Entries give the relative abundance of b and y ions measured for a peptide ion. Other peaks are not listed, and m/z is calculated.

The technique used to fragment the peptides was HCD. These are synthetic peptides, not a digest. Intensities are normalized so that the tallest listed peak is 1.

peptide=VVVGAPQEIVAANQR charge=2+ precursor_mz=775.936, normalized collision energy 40
175.119 <0.258> "y1"
199.144 <0.619> "b2"
298.213 <0.033> "b3"
303.178 <0.088> "y2"
355.234 <0.097> "b4"
417.220 <0.103> "y3"
488.258 <0.210> "y4"
559.295 <0.446> "y5"
563.304 <0.019> "y10(2+)"
658.363 <0.468> "y6"
771.447 <0.387> "y7"
900.490 <0.444> "y8"
1028.548 <0.191> "y9"
1125.601 <1.000> "y10"
1196.638 <0.065> "y11"
1253.660 <0.264> "y12"
1352.728 <0.111> "y13"

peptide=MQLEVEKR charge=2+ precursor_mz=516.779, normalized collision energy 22
175.119 <0.086> "y1"
260.106 <0.690> "b2"
303.214 <0.276> "y2"
373.190 <0.133> "b3"
387.229 <0.145> "y6(2+)"
432.257 <0.074> "y3"
451.259 <0.242> "y7(2+)"
502.233 <0.072> "b4"
531.325 <0.145> "y4"
601.301 <0.022> "b5"
660.367 <0.315> "y5"
730.344 <0.154> "b6"
773.452 <1.000> "y6"
858.439 <0.024> "b7"
901.510 <0.108> "y7"

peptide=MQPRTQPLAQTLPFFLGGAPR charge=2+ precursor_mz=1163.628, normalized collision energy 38
175.119 <0.451> "y1"
260.106 <0.257> "b2"
272.172 <0.572> "y2"
457.252 <0.183> "y5"
513.260 <0.373> "b4"
570.336 <0.156> "y6"
614.308 <0.214> "b5"
717.404 <0.208> "y7"
742.366 <0.373> "b6"
961.525 <0.839> "y9"
1023.540 <0.248> "b9"
1034.078 <0.369> "y19(2+)"
1074.609 <0.234> "y10"
1151.599 <0.149> "b10"
1175.657 <0.277> "y11"
1252.647 <0.157> "b11"
1303.716 <0.273> "y12"
1365.731 <0.481> "b12"
1374.753 <0.418> "y13"
1584.890 <1.000> "y15"

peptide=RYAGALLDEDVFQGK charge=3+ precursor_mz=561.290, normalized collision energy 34
147.113 <0.347> "y1"
204.134 <0.221> "y2"
240.134 <0.106> "y4(2+)"
332.193 <0.165> "y3"
347.182 <0.053> "y6(2+)"
448.230 <0.102> "b4"
479.261 <0.336> "y4"
519.267 <0.653> "b5"
552.770 <0.063> "b10(2+)"
578.330 <0.204> "y5"
632.352 <1.000> "b6"
693.357 <0.304> "y6"
745.436 <0.192> "b7"
822.399 <0.140> "y7"
860.462 <0.145> "b8"
937.426 <0.313> "y8"
1104.532 <0.093> "b10"